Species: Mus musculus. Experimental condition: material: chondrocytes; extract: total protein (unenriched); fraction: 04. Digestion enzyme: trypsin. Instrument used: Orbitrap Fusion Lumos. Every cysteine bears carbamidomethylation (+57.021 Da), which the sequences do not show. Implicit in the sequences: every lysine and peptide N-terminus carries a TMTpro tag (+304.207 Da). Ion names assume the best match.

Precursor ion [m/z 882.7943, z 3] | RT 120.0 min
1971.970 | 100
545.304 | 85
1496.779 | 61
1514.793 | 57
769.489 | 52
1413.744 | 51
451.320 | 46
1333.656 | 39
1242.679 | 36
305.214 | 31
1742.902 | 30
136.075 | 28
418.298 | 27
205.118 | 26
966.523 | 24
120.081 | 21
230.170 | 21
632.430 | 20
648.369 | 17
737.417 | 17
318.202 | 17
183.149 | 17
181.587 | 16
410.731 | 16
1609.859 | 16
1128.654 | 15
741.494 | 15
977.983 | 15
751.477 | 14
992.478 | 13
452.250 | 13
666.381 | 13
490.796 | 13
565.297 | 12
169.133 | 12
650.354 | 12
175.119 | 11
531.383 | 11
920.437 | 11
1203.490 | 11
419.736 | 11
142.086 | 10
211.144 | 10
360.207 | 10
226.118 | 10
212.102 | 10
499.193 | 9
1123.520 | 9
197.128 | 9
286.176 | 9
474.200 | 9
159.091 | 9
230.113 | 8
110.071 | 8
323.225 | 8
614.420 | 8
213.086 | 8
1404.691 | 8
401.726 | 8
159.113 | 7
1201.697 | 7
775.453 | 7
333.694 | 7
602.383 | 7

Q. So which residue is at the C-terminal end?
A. R = arginine.

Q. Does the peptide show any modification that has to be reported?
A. Yes, it has oxidation on M1.

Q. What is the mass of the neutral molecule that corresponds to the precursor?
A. It comes to 2645.361 Da, via (m/z − 1.00728) × 3.

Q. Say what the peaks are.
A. 175.119 y1, 545.304 y5, 992.478 y9, 1123.520 y10, 1333.656 y12, 1404.691 y13, 452.250 b1, 666.381 b3, 737.417 b4, 966.523 b6, 1242.679 b8, 602.383 b3-CH4SO, 648.369 b3-H2O, 286.176 internal-LTA, 474.200 internal-NFDP, 120.081 immonium F, 136.075 immonium Y, 305.214 tag ion

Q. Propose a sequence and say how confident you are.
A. M[Oxidation]LTATQYIAPLMANFDPSVSR (0.99)

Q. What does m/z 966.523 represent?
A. What appears at m/z 966.523 is b6, namely the first 6 residues (MLTATQ), charge 1+.